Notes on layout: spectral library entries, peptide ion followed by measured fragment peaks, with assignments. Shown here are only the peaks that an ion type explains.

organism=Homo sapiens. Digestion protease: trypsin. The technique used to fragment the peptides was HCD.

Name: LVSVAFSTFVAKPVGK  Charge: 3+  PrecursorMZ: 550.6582
1) mz=120.081 int=197 [imm F]
2) mz=129.102 int=261 [y1-H2O]
3) mz=130.086 int=54 [y1-NH3]
4) mz=147.112 int=82 [y1]
5) mz=185.164 int=1000 [a2]
6) mz=187.107 int=326 [y2-NH3]
7) mz=191.117 int=105 [int(AF-CO)]
8) mz=200.138 int=39 [int(AK)]
9) mz=204.134 int=130 [y2]
10) mz=213.159 int=330 [b2]
11) mz=219.112 int=74 [int(AF)]
12) mz=240.133 int=54 [int(SVA-H2O)]
13) mz=258.143 int=422 [int(SVA)]
14) mz=282.180 int=104 [b3-H2O]
15) mz=300.191 int=83 [b3]
16) mz=306.142 int=40 [int(AFS)]
17) mz=318.143 int=59 [int(FST-H2O)]
18) mz=336.155 int=35 [int(FST)]
19) mz=381.247 int=35 [b4-H2O]
20) mz=382.241 int=48 [y4-H2O]
21) mz=400.254 int=446 [y4]
22) mz=405.210 int=51 [int(SVAF)]
23) mz=423.265 int=36 [y8++]
24) mz=473.786 int=47 [y9++]
25) mz=517.306 int=133 [y10++]
26) mz=528.349 int=165 [y5]
27) mz=590.837 int=136 [y11++]
28) mz=599.387 int=318 [y6]
29) mz=626.357 int=231 [y12++]
30) mz=675.889 int=51 [y13++]
31) mz=698.455 int=265 [y7]
32) mz=719.405 int=260 [y14++]
33) mz=845.521 int=240 [y8]
34) mz=946.570 int=164 [y9]
35) mz=1033.603 int=287 [y10]
36) mz=1180.665 int=121 [y11]
37) mz=1251.699 int=109 [y12]
Confidence in the match: confident

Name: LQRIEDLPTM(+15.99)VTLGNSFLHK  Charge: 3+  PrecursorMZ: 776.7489
1) mz=110.071 int=89 [imm H]
2) mz=129.102 int=112 [y1-H2O]
3) mz=130.086 int=89 [y1-NH3]
4) mz=147.113 int=238 [y1]
5) mz=197.129 int=104 [int(TL-H2O)]
6) mz=214.155 int=87 [a2]
7) mz=215.138 int=66 [int(TL)]
8) mz=225.123 int=82 [b2-NH3]
9) mz=266.161 int=75 [y2-H2O]
10) mz=284.172 int=274 [y2]
11) mz=328.134 int=110 [int(PTM(+15.99)-H2O)]
12) mz=346.142 int=103 [int(PTM(+15.99))]
13) mz=397.257 int=65 [y3]
14) mz=434.750 int=70 [b7++]
15) mz=483.277 int=73 [b8++]
16) mz=508.784 int=76 [y9++]
17) mz=524.792 int=264 [b9-H2O++]
18) mz=533.798 int=150 [b9++]
19) mz=598.309 int=299 [b10-H2O++]
20) mz=607.318 int=153 [b10++]
21) mz=698.364 int=120 [b12-H2O++]
22) mz=698.878 int=106 [y13-CH4SO++]
23) mz=707.374 int=114 [b12++]
24) mz=730.881 int=92 [y13++]
25) mz=731.386 int=109 [y13++ isotope]
26) mz=745.393 int=96 [y6]
27) mz=755.406 int=507 [b6]
28) mz=770.746 int=94 [prec-H2O+++]
29) mz=802.420 int=653 [y7]
30) mz=868.488 int=1000 [b7]
31) mz=915.503 int=371 [y8]
32) mz=1016.550 int=582 [y9]
33) mz=1048.583 int=132 [b9-H2O]
34) mz=1066.588 int=209 [b9]
35) mz=1115.620 int=255 [y10]
36) mz=1213.623 int=130 [b10]
Confidence in the match: confident

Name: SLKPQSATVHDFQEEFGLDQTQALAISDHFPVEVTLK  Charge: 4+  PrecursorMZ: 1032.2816
1) mz=110.072 int=50 [imm H]
2) mz=129.103 int=1000 [y1-H2O]
3) mz=147.114 int=65 [y1]
4) mz=173.129 int=109 [a2]
5) mz=201.124 int=26 [b2]
6) mz=226.120 int=53 [int(PQ)]
7) mz=329.219 int=55 [b3]
8) mz=361.247 int=90 [y3]
9) mz=460.316 int=70 [y4]
10) mz=535.307 int=51 [y9++]
11) mz=582.807 int=92 [b11++]
12) mz=692.878 int=31 [y12++]
13) mz=720.370 int=113 [b13++]
14) mz=784.904 int=86 [b14++]
15) mz=785.497 int=198 [y7]
16) mz=849.415 int=169 [b15++]
17) mz=853.415 int=30 [b23+++]
18) mz=853.751 int=53 [b23+++ isotope]
19) mz=922.949 int=83 [b16++]
20) mz=932.552 int=70 [y8]
21) mz=951.456 int=61 [b17++]
22) mz=999.033 int=25 [y18++]
23) mz=1008.004 int=57 [b18++]
24) mz=1008.501 int=122 [b18++ isotope]
25) mz=1027.781 int=45 [prec-H2O++++]
26) mz=1028.024 int=115 [prec-NH3++++]
27) mz=1028.277 int=96 [prec-NH3++++ isotope]
28) mz=1056.553 int=118 [y19++]
29) mz=1065.516 int=55 [b19++]
30) mz=1069.608 int=52 [y9]
31) mz=1113.085 int=56 [y20++]
32) mz=1141.613 int=172 [y21++]
33) mz=1184.626 int=81 [y10]
34) mz=1215.157 int=117 [y22++]
35) mz=1266.638 int=286 [y34+++]
36) mz=1271.666 int=184 [y11]
37) mz=1279.663 int=103 [y23++]
38) mz=1336.173 int=25 [b24++]
39) mz=1384.748 int=111 [y12]
40) mz=1399.715 int=57 [y25-NH3++]
41) mz=1455.800 int=104 [y13]
42) mz=1639.901 int=29 [y15]
Confidence in the match: confident